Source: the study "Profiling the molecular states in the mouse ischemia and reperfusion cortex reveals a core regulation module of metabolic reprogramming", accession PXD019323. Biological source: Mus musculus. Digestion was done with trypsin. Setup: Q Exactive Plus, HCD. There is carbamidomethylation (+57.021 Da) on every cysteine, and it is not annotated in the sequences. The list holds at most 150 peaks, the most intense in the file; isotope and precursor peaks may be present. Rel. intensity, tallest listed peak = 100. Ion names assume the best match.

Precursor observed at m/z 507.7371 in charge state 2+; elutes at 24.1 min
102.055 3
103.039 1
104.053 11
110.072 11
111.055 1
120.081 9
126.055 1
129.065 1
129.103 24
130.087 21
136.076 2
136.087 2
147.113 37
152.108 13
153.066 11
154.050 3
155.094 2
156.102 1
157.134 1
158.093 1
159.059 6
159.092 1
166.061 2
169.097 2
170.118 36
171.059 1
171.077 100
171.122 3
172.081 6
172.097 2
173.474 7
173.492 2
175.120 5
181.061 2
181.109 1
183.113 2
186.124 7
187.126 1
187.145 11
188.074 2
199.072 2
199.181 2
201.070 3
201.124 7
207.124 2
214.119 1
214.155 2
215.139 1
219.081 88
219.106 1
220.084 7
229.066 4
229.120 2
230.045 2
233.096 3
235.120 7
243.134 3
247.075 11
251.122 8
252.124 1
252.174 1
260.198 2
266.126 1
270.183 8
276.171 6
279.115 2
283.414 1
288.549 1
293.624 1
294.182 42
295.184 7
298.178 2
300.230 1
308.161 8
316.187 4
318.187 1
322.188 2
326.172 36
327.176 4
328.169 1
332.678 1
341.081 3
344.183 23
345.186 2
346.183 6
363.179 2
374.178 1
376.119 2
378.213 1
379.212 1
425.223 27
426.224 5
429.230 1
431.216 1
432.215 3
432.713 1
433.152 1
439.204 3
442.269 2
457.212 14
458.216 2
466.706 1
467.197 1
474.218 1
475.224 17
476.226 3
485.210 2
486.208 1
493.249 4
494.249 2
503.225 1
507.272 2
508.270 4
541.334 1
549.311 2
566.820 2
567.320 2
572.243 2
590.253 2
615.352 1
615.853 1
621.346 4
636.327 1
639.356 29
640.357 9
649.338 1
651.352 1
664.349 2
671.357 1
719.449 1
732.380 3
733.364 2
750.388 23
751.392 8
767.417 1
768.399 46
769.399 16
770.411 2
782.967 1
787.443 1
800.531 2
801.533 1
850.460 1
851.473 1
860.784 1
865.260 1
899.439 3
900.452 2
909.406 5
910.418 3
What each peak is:
219.08: a2
768.40: y5
294.18: y2
147.11: y1
326.17: internal EK(hib)-H2O
639.36: y4
425.22: y3
129.10: y1-H2O
344.18: internal EK(hib)
750.39: y5-H2O
130.09: y1-NH3
475.22: internal MEK(hib)
769.40: y5 iso1
457.21: internal MEK(hib)-H2O
247.08: b2
104.05: imm. M
120.08: imm. F
640.36: y4 iso1
751.39: y5-H2O iso1
251.12: internal MF-CO
295.18: y2 iso1
220.08: a2 iso1
276.17: y2-H2O
346.18: internal K(hib)M
426.22: y3 iso1
229.07: b2-H2O
327.18: internal EK(hib)-H2O iso1
493.25: internal K(hib)MF
621.35: y4-H2O
316.19: internal EK(hib)-CO
899.44: y6
476.23: internal MEK(hib) iso1
102.06: imm. E
458.22: internal MEK(hib)-H2O iso1
376.12: b3
345.19: internal EK(hib) iso1
279.12: internal MF
572.24: b4-H2O
590.25: b4
494.25: internal K(hib)MF iso1
252.12: internal MF-CO iso1
318.19: internal K(hib)M-CO
Interpretation: DMEK(hib)MFK
Est. probability: 90%
Elemental formula: C44H71N9O14S2; Monoisotopic mass: 1013.4562 Da; Share of listed intensity explained: 59%; Bonds covered: 6 of 6; Species: Mus musculus; Neutral mass: 1013.460 Da